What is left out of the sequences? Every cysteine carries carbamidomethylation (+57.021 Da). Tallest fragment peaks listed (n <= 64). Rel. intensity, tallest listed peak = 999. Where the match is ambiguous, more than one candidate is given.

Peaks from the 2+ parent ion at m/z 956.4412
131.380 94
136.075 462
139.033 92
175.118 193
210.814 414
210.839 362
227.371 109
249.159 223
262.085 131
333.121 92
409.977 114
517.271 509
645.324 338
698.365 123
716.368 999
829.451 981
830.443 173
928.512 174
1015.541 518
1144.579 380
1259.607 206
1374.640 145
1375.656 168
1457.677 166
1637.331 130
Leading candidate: LYNM(ox)DDESVLAQGGVER (99%)
Formula: C79H126N22O31S; Theoretical neutral mass: 1910.8680 Da; Mass error: -0.1 ppm; Explained intensity: 81%; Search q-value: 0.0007; Order not fixed by the main ion series: L1-M4, G13-E16
Matched peaks:
131.380 94 ?
136.075 462 imm. Y
139.033 92 ?
175.118 193 y1
210.814 414 ?
210.839 362 ?
227.371 109 ?
249.159 223 a2
262.085 131 int(NM(ox))
333.121 92 ?
409.977 114 ?
517.271 509 y5
645.324 338 y6
698.365 123 y7-H2O
716.368 999 y7
829.451 981 y8
830.443 173 y8 iso1
928.512 174 y9
1015.541 518 y10
1144.579 380 y11
1259.607 206 y12
1374.640 145 y13
1375.656 168 y13 iso1
1457.677 166 y14-CH4SO
1637.331 130 ?

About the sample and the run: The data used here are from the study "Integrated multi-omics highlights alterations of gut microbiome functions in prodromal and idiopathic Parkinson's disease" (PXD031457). The peptides come from proteins digested with trypsin. The instrument was Q Exactive HF.